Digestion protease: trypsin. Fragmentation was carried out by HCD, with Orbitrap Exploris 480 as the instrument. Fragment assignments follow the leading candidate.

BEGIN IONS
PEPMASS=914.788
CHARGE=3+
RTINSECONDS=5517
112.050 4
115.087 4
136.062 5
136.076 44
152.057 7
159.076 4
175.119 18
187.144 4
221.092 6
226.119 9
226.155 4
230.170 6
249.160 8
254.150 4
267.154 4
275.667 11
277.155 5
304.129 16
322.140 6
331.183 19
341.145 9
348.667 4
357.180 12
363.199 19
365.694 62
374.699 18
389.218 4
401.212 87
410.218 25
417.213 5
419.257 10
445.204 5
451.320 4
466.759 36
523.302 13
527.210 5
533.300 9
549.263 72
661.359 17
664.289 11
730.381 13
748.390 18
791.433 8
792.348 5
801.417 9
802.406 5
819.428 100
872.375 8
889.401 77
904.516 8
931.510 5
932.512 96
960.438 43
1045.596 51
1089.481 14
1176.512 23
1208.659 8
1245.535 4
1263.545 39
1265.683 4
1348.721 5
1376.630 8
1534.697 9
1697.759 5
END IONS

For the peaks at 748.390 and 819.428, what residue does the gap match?
The spacing comes out at 71.038. That corresponds to alanine (A), residue mass 71.037.

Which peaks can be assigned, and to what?
175.119 is y1, 363.199 is y3, 549.263 is y5, 664.289 is y6, 792.348 is y7, 889.401 is y8, 445.204 is y8(2+), 960.438 is y9, 1089.481 is y10, 1176.512 is y11, 1263.545 is y12, 1376.630 is y13, 1534.697 is y15, 1697.759 is y16, 419.257 is b1, 533.300 is b2, 661.359 is b3, 748.390 is b4, 819.428 is b5, 932.512 is b6, 1045.596 is b7, 1208.659 is b8, 1265.683 is b9, 872.375 is y8-NH3, 1245.535 is y12-H2O, 730.381 is b4-H2O, 801.417 is b5-H2O, 802.406 is b5-NH3, 1348.721 is b10-H2O, 791.433 is a5, 904.516 is a6, 159.076 is int SA, 221.092 is int YG, 226.119 is int PQ, 249.160 is int LY-CO, 277.155 is int LY, 304.129 is int YGT-H2O, 322.140 is int YGT, 341.145 is int PQD, 527.210 is int PQDGE, 136.076 is Imm-Y

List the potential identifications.
[TMTpro]-NNQSALLYGTLSSEAPQDGESTR
Match probability: 0.99
Also possible: n/a

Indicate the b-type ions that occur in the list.
b1, b2, b3, b4, b5, b6, b7, b8 and b9.

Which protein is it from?
Complex I intermediate-associated protein 30, mitochondrial (NDUFAF1, Q9Y375), residues 157 to 179.

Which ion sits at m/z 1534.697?
m/z 1534.697 represents y15, namely the last 15 residues (GTLSSEAPQDGESTR), charge 1+.

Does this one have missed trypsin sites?
Count: 0.